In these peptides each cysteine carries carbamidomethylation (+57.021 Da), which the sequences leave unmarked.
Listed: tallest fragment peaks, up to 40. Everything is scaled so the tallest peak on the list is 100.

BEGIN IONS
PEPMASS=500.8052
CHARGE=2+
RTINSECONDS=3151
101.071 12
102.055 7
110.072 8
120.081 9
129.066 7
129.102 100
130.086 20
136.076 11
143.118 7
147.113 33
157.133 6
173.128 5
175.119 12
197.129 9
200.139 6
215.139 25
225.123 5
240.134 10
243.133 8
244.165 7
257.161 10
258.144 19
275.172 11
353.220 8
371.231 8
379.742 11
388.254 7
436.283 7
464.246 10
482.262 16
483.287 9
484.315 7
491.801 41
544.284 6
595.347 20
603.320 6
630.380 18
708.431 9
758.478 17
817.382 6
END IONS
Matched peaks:
147.113 → y1 +K
275.172 → y2 +Q
388.254 → y3 +I
630.380 → y5 +EL
758.478 → y6 +K
379.742 → y6++
436.283 → y7++ +L
243.133 → b2 +EL
371.231 → b3 +K
129.102 → y1-H2O
130.086 → y1-NH3
257.161 → y2-H2O
258.144 → y2-NH3
484.315 → y4-NH3
225.123 → b2-H2O
353.220 → b3-H2O
482.262 → b4-H2O
595.347 → b5-H2O
708.431 → b6-H2O
102.055 → a1
215.139 → a2
491.801 → parent-H2O++
101.071 → imm Q
Sequences that fit:
- ELKELIQK | 90%
Chemical formula: C45H81N11O14
Calculated monoisotopic mass: 999.5964 Da
Mass error: -0.6 ppm
Matched intensity: 76%
Bonds covered: 6 of 7
Observed mass: 999.596 Da
Residues the ladder does not order: E4-L5

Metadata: Organism of origin: Mus musculus. The sample: genotype: wild type; material: bladder; extract: integral membrane fraction (carbonate-extracted); time: adult. The proteins were cleaved with trypsin.